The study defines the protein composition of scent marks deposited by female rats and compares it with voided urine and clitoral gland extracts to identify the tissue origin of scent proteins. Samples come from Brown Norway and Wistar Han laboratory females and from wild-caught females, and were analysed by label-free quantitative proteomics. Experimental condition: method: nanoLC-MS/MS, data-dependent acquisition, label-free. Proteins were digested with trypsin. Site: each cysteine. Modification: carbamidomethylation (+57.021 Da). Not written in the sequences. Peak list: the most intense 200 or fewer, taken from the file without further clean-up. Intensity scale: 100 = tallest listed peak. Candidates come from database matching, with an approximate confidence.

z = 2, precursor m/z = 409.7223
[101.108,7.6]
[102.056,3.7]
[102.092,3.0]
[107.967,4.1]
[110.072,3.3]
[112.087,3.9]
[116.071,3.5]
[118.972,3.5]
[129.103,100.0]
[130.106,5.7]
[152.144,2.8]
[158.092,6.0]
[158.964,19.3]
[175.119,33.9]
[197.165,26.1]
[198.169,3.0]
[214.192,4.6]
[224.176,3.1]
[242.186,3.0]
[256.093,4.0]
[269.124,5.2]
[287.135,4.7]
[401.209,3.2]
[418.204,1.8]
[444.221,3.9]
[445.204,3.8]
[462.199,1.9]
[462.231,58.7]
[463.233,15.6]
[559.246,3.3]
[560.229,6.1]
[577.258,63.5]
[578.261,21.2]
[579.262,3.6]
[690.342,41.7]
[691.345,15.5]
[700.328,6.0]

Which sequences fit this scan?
{"KIDGTER": 0.99}

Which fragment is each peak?
y1 175.119, y4 462.231, y5 577.258, y6 690.342, b2 242.186, y1-NH3 158.092, y2-NH3 287.135, y4-H2O 444.221, y4-NH3 445.204, y5-H2O 559.246, y5-NH3 560.229, b2-H2O 224.176, a1 101.108, a2 214.192, precursor-NH3²⁺ 401.209, imm E 102.056, imm R-NH3 112.087, y4 M+1 463.233, y5 M+1 578.261, y5 M+2 579.262, y6 M+1 691.345

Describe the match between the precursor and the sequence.
We calculate m/z 409.7220, so the error is +0.8 ppm.

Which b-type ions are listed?
b2.

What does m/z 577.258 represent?
At m/z 577.258 the ion is y5, which denotes the last 5 residues (DGTER), charge 1+.

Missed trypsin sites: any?
1, C-terminal to K1.